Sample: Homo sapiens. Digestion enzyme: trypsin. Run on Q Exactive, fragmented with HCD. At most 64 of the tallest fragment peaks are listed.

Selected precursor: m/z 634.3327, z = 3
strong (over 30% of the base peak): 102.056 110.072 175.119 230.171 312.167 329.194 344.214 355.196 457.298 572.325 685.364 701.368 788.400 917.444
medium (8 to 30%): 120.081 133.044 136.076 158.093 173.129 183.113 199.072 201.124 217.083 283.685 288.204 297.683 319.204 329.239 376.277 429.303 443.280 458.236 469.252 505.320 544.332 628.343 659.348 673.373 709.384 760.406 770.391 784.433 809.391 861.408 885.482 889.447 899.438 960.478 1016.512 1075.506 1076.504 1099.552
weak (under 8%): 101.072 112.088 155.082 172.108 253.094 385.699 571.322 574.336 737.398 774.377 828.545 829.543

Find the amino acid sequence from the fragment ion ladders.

The precursor m/z of 634.3327 at charge 3+ translates to a neutral mass of 1899.976 Da.

y series (read from the C-terminus; start 19.018, water plus a proton):
y1 175.119: +156.101 = R
y3 329.194: +154.075 = a gap (could be G + P, in either order)
y4 458.236: +129.042 = E
y5 571.322: +113.086 = L/I
y6 628.343: +57.021 = G
y7 685.364: +57.021 = G
y8 784.433: +99.069 = V
y9 885.482: +101.049 = T
Gap from the last y ion to MH+: 1015.50 = an unassigned stretch

b ladder from the N-terminus, baseline proton = 1.007:
b1 329.239: +328.232 = V with the terminal +229.16
b(n) 443.280: +114.041 = tentatively N, or G + G
b(n) 572.325: +129.045 = E
b(n) 701.368: +129.043 = E
b(n) 788.400: +87.032 = S
b(n) 917.444: +129.044 = E
b(n) 1016.512: +99.068 = V

These singly charged ions give only part of the sequence: [TMT6plex]-V<114.041>EESEVTVGGLE<154.075>R. L stands for leucine or isoleucine, which have the same mass.

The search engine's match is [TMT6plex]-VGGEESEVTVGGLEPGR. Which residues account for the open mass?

114.041 Da is GG, whose residues add up to 114.043.
154.075 Da is PG, whose residues add up to 154.074.
Calculated mass 1899.974 Da; observed 1899.976 Da.

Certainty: secure, 99%
Peak annotations:
* 175.119 = y1 +R
* 329.194 = y3 +PG
* 458.236 = y4 +E
* 571.322 = y5 +L
* 628.343 = y6 +G
* 685.364 = y7 +G
* 784.433 = y8 +V
* 885.482 = y9 +T
* 329.239 = b1 +[TMT6plex]-V
* 443.280 = b3 +GG
* 572.325 = b4 +E
* 701.368 = b5 +E
* 788.400 = b6 +S
* 917.444 = b7 +E
* 1016.512 = b8 +V
* 158.093 = y1-NH3
* 312.167 = y3-NH3
* 770.391 = b6-H2O
* 899.438 = b7-H2O
* 1099.552 = b9-H2O
* 544.332 = a4
* 673.373 = a5
* 760.406 = a6
* 889.447 = a7
* 155.082 = internal PG
* 173.129 = internal VT-CO
* 183.113 = internal VT-H2O
* 199.072 = internal ES-H2O
* 201.124 = internal VT
* 217.083 = internal ES
* 102.056 = immonium E
* 112.088 = immonium R-NH3
* 230.171 = whole tag
Likely interfering peptide: [TMT6plex]-NLHDLDVSDNQLER (3+), giving b2 457.298, y5 659.348, b4 709.384, y6 774.377, y7 861.408, y8 960.478, y9 1075.506